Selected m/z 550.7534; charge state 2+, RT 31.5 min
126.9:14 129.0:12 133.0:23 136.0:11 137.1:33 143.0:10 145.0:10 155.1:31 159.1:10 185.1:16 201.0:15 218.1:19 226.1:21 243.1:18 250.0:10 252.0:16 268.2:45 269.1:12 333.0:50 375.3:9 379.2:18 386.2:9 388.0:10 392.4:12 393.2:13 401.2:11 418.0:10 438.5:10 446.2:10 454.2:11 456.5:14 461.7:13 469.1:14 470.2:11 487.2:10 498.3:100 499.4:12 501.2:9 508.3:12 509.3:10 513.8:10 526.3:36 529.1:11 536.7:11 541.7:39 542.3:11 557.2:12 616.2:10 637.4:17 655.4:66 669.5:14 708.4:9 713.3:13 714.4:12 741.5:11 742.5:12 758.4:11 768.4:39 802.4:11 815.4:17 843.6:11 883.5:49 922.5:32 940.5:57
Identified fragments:
155.1	y1 +K(+8)
268.2	y2 +L
526.3	y4 +EE
655.4	y5 +E
768.4	y6 +L
883.5	y7 +D
940.5	y8 +G
218.1	b2 +C(cam)G
333.0	b3 +D
446.2	b4 +L
137.1	y1-18
508.3	y4-18
637.4	y5-18
557.2	b5-18
815.4	b7-18
133.0	a1
541.7	precursor-18^2
Leading candidate: C(cam)GDLEEELK(+8)
Confidence: very strong
Next best: none in contention
Mods: carbamidomethylation on C1 and a heavy SILAC label on K9
Theoretical neutral mass: 1099.4947 Da
Mass error: -2.2 ppm
Bonds covered: 7 of 8
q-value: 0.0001
Measured neutral mass: 1099.492 Da

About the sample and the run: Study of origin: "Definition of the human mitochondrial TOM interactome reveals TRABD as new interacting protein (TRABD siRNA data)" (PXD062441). The origin of the sample is Homo sapiens. The sample: strain: HEK293 Flp-In T-REx; material: whole cell lysate; medium: SILAC DMEM high glucose with 10% dialyzed FBS; time: 72 h after siRNA transfection; silac mix: TRABD siRNA versus non-targeting siRNA. Proteins were cut into peptides with trypsin. These are HCD spectra acquired on Orbitrap Ascend. Fragment tolerance: 0.5 m/z.